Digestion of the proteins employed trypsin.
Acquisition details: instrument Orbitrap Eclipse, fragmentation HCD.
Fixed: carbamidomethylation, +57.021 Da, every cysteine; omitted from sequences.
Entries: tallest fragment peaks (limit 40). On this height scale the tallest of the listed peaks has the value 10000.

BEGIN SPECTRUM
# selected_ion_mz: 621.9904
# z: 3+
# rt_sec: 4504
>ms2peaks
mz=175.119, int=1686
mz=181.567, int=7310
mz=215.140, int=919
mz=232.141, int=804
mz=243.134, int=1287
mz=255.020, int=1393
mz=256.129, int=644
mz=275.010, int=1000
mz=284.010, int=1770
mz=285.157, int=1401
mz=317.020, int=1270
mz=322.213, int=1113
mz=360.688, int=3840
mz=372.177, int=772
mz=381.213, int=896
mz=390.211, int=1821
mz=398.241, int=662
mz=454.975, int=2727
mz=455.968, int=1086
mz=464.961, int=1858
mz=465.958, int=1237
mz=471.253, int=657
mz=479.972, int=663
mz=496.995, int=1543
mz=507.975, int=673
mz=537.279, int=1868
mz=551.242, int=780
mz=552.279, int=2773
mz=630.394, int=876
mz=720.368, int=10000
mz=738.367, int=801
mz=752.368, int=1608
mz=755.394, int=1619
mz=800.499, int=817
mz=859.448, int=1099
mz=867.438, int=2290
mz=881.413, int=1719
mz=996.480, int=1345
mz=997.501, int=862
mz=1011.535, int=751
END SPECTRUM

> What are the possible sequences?
1. LEEVK(ac)NLEFPAFTER: very strong, 99%

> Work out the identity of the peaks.
175.119 y1; 215.140 a2; 243.134 b2; 285.157 K(ac)N internal; 360.688 y6 2+; 372.177 b3; 398.241 K(ac)NL internal; 552.279 y4; 720.368 y6; 738.367 b6-NH3; 755.394 b6; 867.438 y7; 996.480 y8

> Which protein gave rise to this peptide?
Serine/threonine-protein kinase DBF20 (DBF20, P32328), residues 330 to 344.

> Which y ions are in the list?
y1, y4, y6, y7 and y8.

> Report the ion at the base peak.
m/z 720.368 is labelled y6, which refers to the last 6 residues (PAFTER), charge 1+.